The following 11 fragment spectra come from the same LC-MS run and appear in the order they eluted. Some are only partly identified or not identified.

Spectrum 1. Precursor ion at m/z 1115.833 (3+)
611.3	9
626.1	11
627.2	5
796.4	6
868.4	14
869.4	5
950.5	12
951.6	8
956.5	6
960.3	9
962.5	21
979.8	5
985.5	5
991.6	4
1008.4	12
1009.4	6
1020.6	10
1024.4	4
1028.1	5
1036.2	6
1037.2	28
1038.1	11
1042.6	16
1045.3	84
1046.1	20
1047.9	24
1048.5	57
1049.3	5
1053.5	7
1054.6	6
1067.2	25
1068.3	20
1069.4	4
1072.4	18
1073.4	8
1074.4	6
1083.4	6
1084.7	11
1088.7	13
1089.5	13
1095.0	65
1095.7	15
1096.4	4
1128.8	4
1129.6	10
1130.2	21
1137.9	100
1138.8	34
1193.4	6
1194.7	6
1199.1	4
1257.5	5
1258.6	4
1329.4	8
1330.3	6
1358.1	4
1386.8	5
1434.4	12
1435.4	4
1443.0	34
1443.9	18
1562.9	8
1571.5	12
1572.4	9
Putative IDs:
- GM(ox)P(ox)GSP(ox)GGPGNDGKP(ox)GPP(ox)GSQGESGRP(ox)GPP(ox)GPSGPR, 15%
- GM(ox)P(ox)GSP(ox)GGPGNDGKP(ox)GPP(ox)GSQGESGRPGP(ox)P(ox)GPSGPR, 5%
- GM(ox)P(ox)GSP(ox)GGPGNDGKP(ox)GPP(ox)GSQGESGRPGPP(ox)GPSGP(ox)R, 5%
- GM(ox)P(ox)GSP(ox)GGPGNDGKP(ox)GPP(ox)GSQGESGRPGPP(ox)GP(ox)SGPR, 5%
Fragment ions under the best match: 626.1 is y13^2, 950.5 is y10, 951.6 is y10 iso1, 960.3 is y20^2, 962.5 is y31^3, 1045.3 is y22^2, 1047.9 is y34^3, 1048.5 is b23^2, 1072.4 is b12, 1073.4 is b12 iso1, 1129.6 is b13, 1137.9 is y24^2, 1257.5 is b14, 1258.6 is b14 iso1, 1329.4 is y28^2, 1443.0 is y31^2, 1571.5 is y34^2

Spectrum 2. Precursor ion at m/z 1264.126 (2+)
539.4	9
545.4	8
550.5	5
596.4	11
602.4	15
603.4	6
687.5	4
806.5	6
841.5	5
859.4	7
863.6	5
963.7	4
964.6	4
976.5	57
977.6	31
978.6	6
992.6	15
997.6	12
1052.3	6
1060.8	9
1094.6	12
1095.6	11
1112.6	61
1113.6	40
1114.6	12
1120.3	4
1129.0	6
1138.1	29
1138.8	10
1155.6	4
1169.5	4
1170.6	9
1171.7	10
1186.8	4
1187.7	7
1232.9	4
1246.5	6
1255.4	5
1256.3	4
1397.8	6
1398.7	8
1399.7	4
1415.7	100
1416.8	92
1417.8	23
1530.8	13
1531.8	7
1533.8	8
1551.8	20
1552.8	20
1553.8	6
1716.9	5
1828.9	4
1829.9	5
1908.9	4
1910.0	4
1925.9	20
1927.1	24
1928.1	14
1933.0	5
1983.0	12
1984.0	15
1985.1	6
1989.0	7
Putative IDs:
- GPVGPHGPP(ox)GKDGTSGHP(ox)GPIGPP(ox)GPR, 65%
Fragment ions: 539.4 is y5, 545.4 is b6, 596.4 is y6, 602.4 is b7, 603.4 is b7 iso1, 806.5 is y8, 841.5 is a10, 863.6 is y9, 963.7 is y20^2, 976.5 is y10, 977.6 is y10 iso1, 997.6 is b11, 1060.8 is y22^2, 1094.6 is b12-18, 1112.6 is b12, 1169.5 is b13, 1170.6 is y12, 1255.4 is p-18^2, 1398.7 is y15-17, 1399.7 is y15-17 iso1, 1415.7 is y15, 1416.8 is y15 iso1, 1530.8 is y16, 1531.8 is y16 iso1, 1533.8 is b17-18, 1551.8 is b17, 1552.8 is b17 iso1, 1828.9 is y19, 1829.9 is y19 iso1, 1908.9 is y20-17, 1910.0 is y20-17 iso1, 1925.9 is y20, 1927.1 is y20 iso1, 1983.0 is y21, 1984.0 is y21 iso1, 1989.0 is b22

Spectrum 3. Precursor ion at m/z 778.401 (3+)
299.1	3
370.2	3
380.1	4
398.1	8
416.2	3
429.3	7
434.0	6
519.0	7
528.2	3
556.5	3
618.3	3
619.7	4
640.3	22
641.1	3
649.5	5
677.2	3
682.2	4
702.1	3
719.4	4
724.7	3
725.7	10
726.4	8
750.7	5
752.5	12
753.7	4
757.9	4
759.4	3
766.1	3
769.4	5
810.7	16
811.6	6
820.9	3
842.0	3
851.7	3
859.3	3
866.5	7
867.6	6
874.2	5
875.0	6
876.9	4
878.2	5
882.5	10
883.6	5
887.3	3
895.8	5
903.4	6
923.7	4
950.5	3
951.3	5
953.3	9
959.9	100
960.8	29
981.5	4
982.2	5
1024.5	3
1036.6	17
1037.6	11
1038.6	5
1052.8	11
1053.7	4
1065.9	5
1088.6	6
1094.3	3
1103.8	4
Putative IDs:
- GTAGEP(ox)GKAGERGLP(ox)GPP(ox)GAVGPAGK, 50%
Fragment ions: 416.2 is b5, 429.3 is y5, 528.2 is y6, 640.3 is y21^3 or b14-18^2, 725.7 is b16-18^2 or y24^3, 752.5 is y9-17, 753.7 is y9-17 iso1, 769.4 is y9, 810.7 is y18^2, 866.5 is y10, 923.7 is y11, 953.3 is b21^2, 959.9 is y21^2, 1036.6 is y12, 1037.6 is y12 iso1, 1052.8 is y23^2

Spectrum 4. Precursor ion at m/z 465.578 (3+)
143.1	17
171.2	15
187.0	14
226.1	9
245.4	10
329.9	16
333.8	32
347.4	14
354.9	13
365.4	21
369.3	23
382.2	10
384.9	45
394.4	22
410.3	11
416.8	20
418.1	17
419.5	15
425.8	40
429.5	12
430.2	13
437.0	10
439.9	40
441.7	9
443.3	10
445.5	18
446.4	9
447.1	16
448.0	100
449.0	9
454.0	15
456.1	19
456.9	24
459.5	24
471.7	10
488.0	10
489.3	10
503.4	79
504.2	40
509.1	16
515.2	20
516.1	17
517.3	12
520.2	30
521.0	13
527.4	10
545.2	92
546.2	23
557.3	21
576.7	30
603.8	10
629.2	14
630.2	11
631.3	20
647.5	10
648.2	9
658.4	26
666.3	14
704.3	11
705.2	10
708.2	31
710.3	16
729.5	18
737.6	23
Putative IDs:
- SK(+6)DEAEALYQTK(+6), 45%
Fragment ions: 333.8 is b6^2, 365.4 is y6^2, 369.3 is b7^2, 382.2 is y3, 425.8 is b8^2, 545.2 is y4, 546.2 is y4 iso1, 658.4 is y5, 666.3 is b6, 729.5 is y6

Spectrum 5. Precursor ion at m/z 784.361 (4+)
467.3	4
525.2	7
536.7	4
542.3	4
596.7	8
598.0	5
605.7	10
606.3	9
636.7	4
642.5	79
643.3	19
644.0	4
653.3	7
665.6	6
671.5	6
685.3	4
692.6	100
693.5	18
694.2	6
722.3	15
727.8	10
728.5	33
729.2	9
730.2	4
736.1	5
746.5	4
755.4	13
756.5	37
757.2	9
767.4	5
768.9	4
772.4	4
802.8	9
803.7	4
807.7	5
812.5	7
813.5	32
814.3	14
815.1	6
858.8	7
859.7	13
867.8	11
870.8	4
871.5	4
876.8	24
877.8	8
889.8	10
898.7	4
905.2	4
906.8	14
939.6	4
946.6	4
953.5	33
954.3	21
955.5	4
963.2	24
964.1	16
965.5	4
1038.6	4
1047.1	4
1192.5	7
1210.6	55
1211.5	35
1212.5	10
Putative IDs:
- GDAGP(ox)AGPKGEP(ox)GSP(ox)GENGAP(ox)GQMGPRGLP(ox)GER, 30%
Fragment ions: 467.3 is b6-18, 542.3 is b7, 605.7 is b14^2, 642.5 is y19^3, 692.6 is y13^2, 755.4 is b17^2, 756.5 is y15^2, 767.4 is b9, 812.5 is b18^2, 813.5 is y16^2, 876.8 is b20^2, 906.8 is y18^2, 953.5 is b11, 954.3 is b11 iso1, 963.2 is y19^2, 1192.5 is b14-18, 1210.6 is b14, 1211.5 is b14 iso1

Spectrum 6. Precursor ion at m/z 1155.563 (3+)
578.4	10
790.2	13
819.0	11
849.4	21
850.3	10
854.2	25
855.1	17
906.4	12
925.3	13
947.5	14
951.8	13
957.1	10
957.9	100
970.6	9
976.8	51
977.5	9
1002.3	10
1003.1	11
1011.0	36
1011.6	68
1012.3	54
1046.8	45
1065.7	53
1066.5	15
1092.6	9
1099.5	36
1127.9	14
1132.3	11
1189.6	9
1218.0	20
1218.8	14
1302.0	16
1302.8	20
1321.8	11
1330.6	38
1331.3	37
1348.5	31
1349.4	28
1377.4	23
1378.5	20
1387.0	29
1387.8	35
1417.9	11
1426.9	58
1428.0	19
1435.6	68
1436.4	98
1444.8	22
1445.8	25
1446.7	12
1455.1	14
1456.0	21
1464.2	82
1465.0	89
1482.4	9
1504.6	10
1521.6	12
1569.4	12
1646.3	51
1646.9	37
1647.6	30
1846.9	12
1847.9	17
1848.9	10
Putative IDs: none found

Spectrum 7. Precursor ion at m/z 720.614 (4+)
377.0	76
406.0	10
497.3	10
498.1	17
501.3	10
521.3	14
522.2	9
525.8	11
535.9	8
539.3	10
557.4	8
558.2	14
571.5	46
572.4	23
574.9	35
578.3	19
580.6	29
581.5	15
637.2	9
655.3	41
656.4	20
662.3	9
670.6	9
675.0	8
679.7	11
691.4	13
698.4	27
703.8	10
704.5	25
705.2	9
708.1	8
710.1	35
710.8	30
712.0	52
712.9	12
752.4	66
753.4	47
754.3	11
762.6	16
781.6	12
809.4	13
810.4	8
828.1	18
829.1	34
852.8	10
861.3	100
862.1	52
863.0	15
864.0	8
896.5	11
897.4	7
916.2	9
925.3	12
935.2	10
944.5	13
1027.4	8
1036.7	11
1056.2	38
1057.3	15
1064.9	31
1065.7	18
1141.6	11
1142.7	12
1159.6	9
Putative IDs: unidentified

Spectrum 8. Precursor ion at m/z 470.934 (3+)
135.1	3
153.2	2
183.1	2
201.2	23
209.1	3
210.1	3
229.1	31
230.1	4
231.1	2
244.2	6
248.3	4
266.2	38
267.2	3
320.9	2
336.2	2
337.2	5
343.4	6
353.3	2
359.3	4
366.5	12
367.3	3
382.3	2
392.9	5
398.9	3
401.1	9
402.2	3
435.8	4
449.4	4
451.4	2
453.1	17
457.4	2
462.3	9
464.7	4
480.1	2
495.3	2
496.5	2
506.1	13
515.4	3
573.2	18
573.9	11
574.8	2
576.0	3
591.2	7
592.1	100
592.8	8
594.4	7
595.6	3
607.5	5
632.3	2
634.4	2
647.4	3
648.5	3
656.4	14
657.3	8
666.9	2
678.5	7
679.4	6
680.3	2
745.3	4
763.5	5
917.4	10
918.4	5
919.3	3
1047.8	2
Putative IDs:
- VEGDIK(+6)GPEVDIK(+6), 50%
- VEGDLK(+6)GPEVDIK(+6), 50%
Fragment ions under the best match: 135.1 is y1-18, 153.2 is y1, 201.2 is a2 or b4^2, 229.1 is b2, 248.3 is y2-18, 266.2 is y2, 353.3 is b7^2, 382.3 is y7^2, 401.1 is b4, 402.2 is b4 iso1, 449.4 is y8^2, 462.3 is y4-18, 506.1 is y9^2, 573.2 is b11^2, 592.1 is y11^2, 656.4 is y12^2, 763.5 is y7

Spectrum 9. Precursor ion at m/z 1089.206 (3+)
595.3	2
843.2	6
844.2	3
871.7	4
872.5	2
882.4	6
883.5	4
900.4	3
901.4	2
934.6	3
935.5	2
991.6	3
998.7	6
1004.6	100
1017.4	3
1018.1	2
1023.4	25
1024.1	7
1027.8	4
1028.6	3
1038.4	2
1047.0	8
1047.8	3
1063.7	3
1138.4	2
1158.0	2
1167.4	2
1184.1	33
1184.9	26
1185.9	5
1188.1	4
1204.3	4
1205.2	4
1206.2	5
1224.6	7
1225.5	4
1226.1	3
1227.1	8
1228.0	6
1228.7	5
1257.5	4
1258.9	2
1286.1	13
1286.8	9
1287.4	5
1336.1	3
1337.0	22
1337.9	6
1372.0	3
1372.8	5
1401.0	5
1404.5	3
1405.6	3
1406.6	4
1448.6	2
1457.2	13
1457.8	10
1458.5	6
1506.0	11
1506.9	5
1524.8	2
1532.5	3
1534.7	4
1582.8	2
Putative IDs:
- GAAGPP(ox)GATGFP(ox)GAAGRVGPP(ox)GPSGNAGPP(ox)GPP(ox)GPVGK, 30%
Fragment ions: 595.3 is b8, 882.4 is b11-18, 883.5 is b11-18 iso1, 900.4 is b11, 901.4 is b11 iso1, 934.6 is y10, 991.6 is y11, 1047.0 is y36^3, 1184.1 is y27^2, 1286.1 is y29^2, 1336.1 is y30^2, 1457.2 is y33^2, 1457.8 is y17-17, 1524.8 is b18

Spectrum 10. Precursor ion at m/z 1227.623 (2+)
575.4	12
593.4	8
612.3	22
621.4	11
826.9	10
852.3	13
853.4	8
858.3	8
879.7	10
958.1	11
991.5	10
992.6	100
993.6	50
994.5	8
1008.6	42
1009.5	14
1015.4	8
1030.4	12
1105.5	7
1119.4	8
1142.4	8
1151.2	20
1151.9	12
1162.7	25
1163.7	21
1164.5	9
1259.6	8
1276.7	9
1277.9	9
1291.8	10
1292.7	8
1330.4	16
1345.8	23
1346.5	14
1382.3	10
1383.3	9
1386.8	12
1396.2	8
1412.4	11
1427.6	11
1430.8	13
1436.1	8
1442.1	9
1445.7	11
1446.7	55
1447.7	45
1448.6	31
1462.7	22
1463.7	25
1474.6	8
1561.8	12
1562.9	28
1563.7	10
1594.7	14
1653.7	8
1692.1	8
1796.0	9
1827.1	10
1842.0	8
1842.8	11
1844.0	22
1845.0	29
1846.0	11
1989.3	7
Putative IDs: not identified

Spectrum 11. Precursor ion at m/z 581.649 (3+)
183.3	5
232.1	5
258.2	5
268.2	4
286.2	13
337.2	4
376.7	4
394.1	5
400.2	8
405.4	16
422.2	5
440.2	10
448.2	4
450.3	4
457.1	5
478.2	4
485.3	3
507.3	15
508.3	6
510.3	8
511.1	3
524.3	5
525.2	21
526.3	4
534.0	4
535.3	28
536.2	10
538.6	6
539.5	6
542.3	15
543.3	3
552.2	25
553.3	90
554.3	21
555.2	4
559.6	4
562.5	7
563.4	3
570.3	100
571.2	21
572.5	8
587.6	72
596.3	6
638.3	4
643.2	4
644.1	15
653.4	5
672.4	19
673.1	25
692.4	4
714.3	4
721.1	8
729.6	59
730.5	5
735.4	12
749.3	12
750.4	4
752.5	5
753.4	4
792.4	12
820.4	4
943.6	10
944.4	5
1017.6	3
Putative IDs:
- DGLNGLPGPIGPP(ox)GPRGR, 70%
Fragment ions: 232.1 is y2, 258.2 is a3, 268.2 is b3-18, 286.2 is b3, 400.2 is b4, 405.4 is y8^2, 440.2 is b5-17, 457.1 is b5, 485.3 is y4, 510.3 is y10^2, 525.2 is y5-17, 526.3 is y5-17 iso1, 542.3 is y5, 543.3 is y5 iso1, 552.2 is b6-18, 553.3 is b6-17, 554.3 is b6-17 iso1, 570.3 is b6, 571.2 is b6 iso1, 587.6 is y12^2, 644.1 is y13^2, 672.4 is y14^2, 729.6 is y15^2, 735.4 is y7-17, 752.5 is y7, 792.4 is y8-17

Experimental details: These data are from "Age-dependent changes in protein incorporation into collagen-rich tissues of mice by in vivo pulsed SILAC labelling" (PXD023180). organism=Mus musculus. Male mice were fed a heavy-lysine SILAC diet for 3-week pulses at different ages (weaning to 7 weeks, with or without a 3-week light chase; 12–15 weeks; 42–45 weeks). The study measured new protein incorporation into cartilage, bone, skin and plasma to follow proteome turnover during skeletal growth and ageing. Sample conditions: treatment: pulsed SILAC heavy lysine diet. Digestion was done with trypsin. Dissociation method: CID. Expect fragment mass errors of up to 0.5 m/z.